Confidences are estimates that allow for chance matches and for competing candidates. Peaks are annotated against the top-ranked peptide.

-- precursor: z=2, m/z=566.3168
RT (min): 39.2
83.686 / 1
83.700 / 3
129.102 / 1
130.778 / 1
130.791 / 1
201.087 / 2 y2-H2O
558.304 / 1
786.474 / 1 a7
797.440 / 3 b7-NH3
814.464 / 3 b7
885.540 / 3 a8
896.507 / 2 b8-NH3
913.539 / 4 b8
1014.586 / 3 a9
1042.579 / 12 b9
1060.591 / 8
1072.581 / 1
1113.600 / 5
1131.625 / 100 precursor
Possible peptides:
#1 RPRAVYAVEA, probability 90%
Modified residues: none
Chemical formula: C50H82N16O14
Calculated mass: 1130.6196 Da
Explained intensity: 86%
Bonds covered: 3 of 9
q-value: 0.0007
Protein match: Protein arginine N-methyltransferase 2 (PRMT2, P55345)
Protein positions: 160-169

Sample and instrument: Species: Homo sapiens. Sample details: material: lung tumor tissue; clinical group: non-small cell lung carcinoma; extract: MHC class I immunoprecipitation (W6/32), eluted peptides. The peptides were measured without protease digestion. MS used: orbitrap.